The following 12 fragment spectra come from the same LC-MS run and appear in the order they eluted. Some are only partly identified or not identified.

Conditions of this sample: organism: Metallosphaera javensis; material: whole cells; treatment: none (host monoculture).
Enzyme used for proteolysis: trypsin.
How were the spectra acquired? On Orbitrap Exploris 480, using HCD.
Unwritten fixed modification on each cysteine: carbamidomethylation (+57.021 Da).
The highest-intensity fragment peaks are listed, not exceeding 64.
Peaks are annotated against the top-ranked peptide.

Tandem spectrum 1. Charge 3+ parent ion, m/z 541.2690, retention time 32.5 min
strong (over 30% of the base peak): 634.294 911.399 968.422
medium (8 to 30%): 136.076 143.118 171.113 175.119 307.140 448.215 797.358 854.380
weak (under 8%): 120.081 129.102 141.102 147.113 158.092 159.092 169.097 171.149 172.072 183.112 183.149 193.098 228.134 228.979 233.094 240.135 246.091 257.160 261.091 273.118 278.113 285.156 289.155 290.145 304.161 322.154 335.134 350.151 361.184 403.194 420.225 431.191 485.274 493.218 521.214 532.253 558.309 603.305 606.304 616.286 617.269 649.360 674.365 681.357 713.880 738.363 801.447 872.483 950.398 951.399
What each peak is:
y1: 175.119
y5: 603.305
y11-CH4SO(2+): 649.360
y11(2+): 681.357
y1-NH3: 158.092
y9(2+): 558.309
a2: 233.094
b2: 261.091
y2: 304.161
Peptide: MEM(ox)VK(me)EQIGELER (confidence 25%); MEM(ox)VKE(me)QIGELER (confidence 10%)

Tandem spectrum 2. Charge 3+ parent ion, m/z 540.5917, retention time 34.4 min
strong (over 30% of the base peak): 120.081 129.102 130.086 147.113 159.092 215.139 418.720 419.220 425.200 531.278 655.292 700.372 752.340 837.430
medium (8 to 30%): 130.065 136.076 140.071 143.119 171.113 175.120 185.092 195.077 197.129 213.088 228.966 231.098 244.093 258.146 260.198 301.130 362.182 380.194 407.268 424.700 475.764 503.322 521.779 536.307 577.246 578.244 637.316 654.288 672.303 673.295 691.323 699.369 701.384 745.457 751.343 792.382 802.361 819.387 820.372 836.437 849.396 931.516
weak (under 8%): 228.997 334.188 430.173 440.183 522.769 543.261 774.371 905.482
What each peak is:
y1: 147.113
y1-NH3: 130.086
y1-H2O: 129.102
imm W: 159.092
b11(2+): 672.303
y9-NH3(2+): 521.779
a2: 231.098
y8: 931.516
y4: 503.322
y2-H2O: 258.146
y6: 745.457
internal WDQ: 430.173
Peptide: EEWDQGEEIVKEK with an M+1 precursor (confidence 60%)

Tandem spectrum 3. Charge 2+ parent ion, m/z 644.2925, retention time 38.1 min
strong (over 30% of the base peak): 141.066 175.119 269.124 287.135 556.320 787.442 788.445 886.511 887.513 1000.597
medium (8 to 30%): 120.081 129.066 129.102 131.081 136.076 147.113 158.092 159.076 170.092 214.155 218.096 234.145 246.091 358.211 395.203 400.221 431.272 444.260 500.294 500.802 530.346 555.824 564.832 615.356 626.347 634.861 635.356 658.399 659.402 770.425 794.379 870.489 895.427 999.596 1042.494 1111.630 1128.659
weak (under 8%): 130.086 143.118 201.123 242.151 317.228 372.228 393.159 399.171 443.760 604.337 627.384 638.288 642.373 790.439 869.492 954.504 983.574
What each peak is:
y1: 175.119
y8: 895.427
y9: 1042.494
imm F: 120.081
y7: 794.379
a2: 218.096
imm Y: 136.076
y3: 395.203
y1-NH3: 158.092
b2: 246.091
y5: 638.288
b3: 393.159
Peptide: NMFTGVQN(deam)GYR (confidence 95%); NMFTGVQ(deam)NGYR (confidence 5%)
Bonds covered: 6 of 10
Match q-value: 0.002

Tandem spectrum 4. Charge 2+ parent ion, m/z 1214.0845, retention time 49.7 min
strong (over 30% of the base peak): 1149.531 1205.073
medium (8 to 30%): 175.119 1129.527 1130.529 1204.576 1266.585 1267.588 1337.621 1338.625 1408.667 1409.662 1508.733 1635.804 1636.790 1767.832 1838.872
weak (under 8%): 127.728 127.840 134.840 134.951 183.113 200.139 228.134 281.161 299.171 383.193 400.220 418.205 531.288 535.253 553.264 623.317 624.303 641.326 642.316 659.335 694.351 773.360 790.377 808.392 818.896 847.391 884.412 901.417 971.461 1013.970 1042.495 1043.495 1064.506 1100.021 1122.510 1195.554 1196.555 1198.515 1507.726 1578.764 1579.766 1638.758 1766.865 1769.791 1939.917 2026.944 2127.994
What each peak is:
precursor-NH3(2+) iso1: 1205.073
y12 iso1: 1409.662
y10 iso1: 1267.588
y1: 175.119
y12: 1408.667
y11 iso1: 1338.625
precursor-NH3(2+): 1204.576
y13 iso1: 1508.733
y9 iso1: 1130.529
y10: 1266.585
y9: 1129.527
y11: 1337.621
a2: 200.139
y13: 1507.726
y14 iso1: 1579.766
b2: 228.134
b4-NH3: 383.193
y8 iso1: 1043.495
b3: 299.171
y7: 971.461
y8: 1042.495
y6: 808.392
y4: 531.288
y3: 418.205
b7-H2O: 641.326
y14: 1578.764
y5: 694.351
b7: 659.335
b8: 790.377
b4: 400.220
b3-H2O: 281.161
b9: 847.391
Peptide: QVATSTAMGAVAAHSAYNYLNER with an M+2 precursor (confidence 99%)
Bonds covered: 18 of 22
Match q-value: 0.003

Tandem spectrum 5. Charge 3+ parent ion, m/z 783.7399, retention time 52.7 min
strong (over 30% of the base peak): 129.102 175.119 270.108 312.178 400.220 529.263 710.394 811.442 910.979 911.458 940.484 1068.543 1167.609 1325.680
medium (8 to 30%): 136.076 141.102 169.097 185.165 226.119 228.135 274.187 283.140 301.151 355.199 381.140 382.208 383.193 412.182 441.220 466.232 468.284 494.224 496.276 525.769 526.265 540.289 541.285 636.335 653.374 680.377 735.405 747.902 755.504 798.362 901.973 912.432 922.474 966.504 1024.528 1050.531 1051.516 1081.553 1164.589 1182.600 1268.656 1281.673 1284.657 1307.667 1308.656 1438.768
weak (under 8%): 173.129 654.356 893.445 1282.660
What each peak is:
y9: 1068.543
y7: 811.442
y8: 940.484
y6: 710.394
b5: 529.263
y2: 312.178
b4: 400.220
y1: 175.119
internal PGD: 270.108
y10: 1167.609
b8: 798.362
y4: 540.289
y9-NH3: 1051.516
y3: 441.220
b4-NH3: 383.193
b4-H2O: 382.208
b3-H2O: 283.140
y9-NH3(2+): 526.265
internal PGDIL: 496.276
b10: 1024.528
y5: 653.374
y9-H2O: 1050.531
b11(2+): 541.285
b3: 301.151
b11: 1081.553
y9-H2O(2+): 525.769
y8-H2O: 922.474
internal VQ: 228.135
b9-H2O: 893.445
Peptide: GDKVEPGDILGVVQETGLVEHR with an M+2 precursor (confidence 90%)
Bonds covered: 16 of 21
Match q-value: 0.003

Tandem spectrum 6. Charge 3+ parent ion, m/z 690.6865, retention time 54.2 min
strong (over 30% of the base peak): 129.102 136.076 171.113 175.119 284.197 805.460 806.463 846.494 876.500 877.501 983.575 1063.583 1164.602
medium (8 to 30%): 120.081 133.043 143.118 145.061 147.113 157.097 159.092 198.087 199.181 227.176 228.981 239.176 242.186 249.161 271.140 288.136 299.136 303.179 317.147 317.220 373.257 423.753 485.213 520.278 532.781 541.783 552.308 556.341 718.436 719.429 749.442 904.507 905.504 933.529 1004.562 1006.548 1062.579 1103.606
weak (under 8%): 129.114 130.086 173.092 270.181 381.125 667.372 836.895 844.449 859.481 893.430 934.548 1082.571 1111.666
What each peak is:
y7: 846.494
b3: 284.197
b2: 171.113
imm Y: 136.076
y10: 1164.602
y1: 175.119
a2: 143.118
y8: 933.529
y9: 1004.562
y7(2+): 423.753
y6: 749.442
imm C(cam): 133.043
internal CGY: 381.125
y16(2+): 893.430
imm R: 129.114
y15(2+): 836.895
Peptide: GLLLGACGYCASPPHLNIR with an M+1 precursor (confidence 99%)
Bonds covered: 9 of 18
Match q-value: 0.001

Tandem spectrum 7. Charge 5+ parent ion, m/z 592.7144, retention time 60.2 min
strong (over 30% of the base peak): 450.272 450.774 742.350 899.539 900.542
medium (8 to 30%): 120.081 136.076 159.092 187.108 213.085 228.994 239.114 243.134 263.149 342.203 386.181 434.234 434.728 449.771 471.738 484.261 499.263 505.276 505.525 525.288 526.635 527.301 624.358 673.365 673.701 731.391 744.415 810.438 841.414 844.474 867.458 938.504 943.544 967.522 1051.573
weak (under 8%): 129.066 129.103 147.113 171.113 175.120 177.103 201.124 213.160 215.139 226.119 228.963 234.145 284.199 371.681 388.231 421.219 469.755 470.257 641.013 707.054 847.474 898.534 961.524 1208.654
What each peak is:
b6: 742.350
y18(3+) iso1: 673.701
y7: 867.458
y4: 525.288
b2: 239.114
y8: 938.504
b3: 386.181
imm F: 120.081
y18(3+): 673.365
imm W: 159.092
y5: 624.358
b4: 499.263
y4(2+): 263.149
b8(2+): 471.738
y9: 1051.573
b7: 841.414
y14(3+): 526.635
y6: 810.438
y7(2+): 434.234
internal VLA: 284.199
y1: 175.120
y3: 388.231
y19(3+): 707.054
b7(2+): 421.219
y17(3+): 641.013
y8(2+) iso1: 470.257
b6(2+): 371.681
y8(2+): 469.755
Peptide: THFIQDVTPDLDGK(me)EVVLAGWVHNVR (confidence 35%); THFIQDVTPD(me)LDGKEVVLAGWVHNVR (confidence 20%); THFIQDVTPDLD(me)GKEVVLAGWVHNVR (confidence 20%); THFIQDVTPDLDGKE(me)VVLAGWVHNVR (confidence 10%)

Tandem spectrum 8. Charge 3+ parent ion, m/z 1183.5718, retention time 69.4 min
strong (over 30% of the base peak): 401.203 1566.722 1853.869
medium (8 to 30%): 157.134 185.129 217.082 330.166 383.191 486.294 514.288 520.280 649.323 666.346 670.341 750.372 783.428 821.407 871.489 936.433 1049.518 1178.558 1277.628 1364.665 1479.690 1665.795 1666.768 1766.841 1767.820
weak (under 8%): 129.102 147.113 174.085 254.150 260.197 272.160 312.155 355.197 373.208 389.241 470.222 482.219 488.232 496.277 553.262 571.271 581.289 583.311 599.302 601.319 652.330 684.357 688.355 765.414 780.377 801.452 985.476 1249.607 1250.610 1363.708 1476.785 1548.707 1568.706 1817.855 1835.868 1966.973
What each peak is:
b29(2+): 1665.795
y16-H2O: 1766.841
b7-NH3: 821.407
y8: 871.489
y16-NH3: 1767.820
b8: 985.476
b13(2+): 780.377
b6(2+): 355.197
y1: 147.113
y1-H2O: 129.102
Peptide: NVIRPEEM(ox)PYTNVFGITYDSGNYPELLNSAK with an M+1 precursor (confidence 45%)

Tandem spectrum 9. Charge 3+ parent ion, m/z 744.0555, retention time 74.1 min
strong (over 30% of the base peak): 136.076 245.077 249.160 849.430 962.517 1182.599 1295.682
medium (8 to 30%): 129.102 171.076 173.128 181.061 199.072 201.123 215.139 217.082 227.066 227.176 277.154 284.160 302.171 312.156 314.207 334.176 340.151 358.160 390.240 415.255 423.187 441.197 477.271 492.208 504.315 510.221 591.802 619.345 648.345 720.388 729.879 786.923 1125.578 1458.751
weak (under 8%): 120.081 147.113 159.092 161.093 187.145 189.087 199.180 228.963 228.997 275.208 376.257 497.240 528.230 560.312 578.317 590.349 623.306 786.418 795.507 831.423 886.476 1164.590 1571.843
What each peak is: no ion series assigned
Peptide: not identified

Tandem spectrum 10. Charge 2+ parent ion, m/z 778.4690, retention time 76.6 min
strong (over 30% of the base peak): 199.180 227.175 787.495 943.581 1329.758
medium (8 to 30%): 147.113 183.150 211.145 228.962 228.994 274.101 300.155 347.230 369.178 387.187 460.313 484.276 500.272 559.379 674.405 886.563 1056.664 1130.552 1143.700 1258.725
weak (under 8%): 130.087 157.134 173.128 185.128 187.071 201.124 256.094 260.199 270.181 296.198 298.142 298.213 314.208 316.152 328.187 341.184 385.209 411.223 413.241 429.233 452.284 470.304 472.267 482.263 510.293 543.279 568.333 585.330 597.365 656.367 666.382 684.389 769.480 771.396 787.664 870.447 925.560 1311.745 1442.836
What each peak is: no ion series assigned
Peptide: no reliable match

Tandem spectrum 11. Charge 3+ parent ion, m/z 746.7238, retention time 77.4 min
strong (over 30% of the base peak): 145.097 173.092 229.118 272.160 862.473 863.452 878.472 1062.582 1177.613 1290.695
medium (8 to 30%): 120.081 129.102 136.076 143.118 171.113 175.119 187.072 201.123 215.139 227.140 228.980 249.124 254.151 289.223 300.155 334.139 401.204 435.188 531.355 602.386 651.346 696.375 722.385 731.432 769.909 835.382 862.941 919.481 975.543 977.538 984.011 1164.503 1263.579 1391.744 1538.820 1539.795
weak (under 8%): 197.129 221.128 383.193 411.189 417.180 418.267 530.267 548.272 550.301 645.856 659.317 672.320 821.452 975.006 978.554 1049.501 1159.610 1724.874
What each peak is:
b2: 173.092
a2: 145.097
y10: 1177.613
internal VE: 229.118
y11: 1290.695
y9: 1062.582
b3: 272.160
y15(2+): 862.941
y12: 1391.744
internal AV-CO: 143.118
imm F: 120.081
internal VE-CO: 201.123
y16(2+): 919.481
b4: 401.204
internal GE: 187.072
y13(2+): 769.909
internal AVE: 300.155
internal TL: 215.139
y13: 1538.820
internal AV: 171.113
internal GEF: 334.139
y12(2+): 696.375
internal FT: 249.124
b3-H2O: 254.151
y17(2+): 984.011
internal GEFT: 435.188
y1-H2O: 129.102
internal TL-H2O: 197.129
b4-H2O: 383.193
y11(2+): 645.856
y10-H2O: 1159.610
y15: 1724.874
internal FT-CO: 221.128
y17-H2O(2+): 975.006
Peptide: TAVELGEFTLDTLMEALEKK (confidence 90%)
Bonds covered: 9 of 19
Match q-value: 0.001
Termini: one end was not made by the enzyme

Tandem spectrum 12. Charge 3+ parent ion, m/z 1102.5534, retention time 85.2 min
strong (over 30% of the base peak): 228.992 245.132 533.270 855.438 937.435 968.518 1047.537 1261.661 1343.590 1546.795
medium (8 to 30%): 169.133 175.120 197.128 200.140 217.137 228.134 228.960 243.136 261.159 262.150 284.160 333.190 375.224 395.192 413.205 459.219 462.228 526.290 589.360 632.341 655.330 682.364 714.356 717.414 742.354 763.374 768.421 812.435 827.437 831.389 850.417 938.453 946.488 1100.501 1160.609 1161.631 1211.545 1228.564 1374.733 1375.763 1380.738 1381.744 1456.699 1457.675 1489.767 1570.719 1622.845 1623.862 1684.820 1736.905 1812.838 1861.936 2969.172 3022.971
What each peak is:
b9: 968.518
b8: 855.438
y9: 937.435
y5: 533.270
y12: 1343.590
internal PVSELE: 655.330
y10: 1100.501
y14: 1570.719
y3: 333.190
y11: 1228.564
internal PVSE: 413.205
y8: 850.417
y6: 632.341
y2: 262.150
b15 iso1: 1623.862
y13: 1456.699
internal PV: 197.128
internal IN: 228.134
internal PVSEL: 526.290
y4: 462.228
y1: 175.120
y7: 763.374
internal PVS: 284.160
y11-NH3: 1211.545
a8: 827.437
b13 iso1: 1381.744
b13: 1380.738
internal IN-CO: 200.140
b15: 1622.845
y16: 1812.838
internal PV-CO: 169.133
internal EL: 243.136
Peptide: AAYHE(me)GLVIPVSELEINLDQYSSMVAEASR (confidence 35%)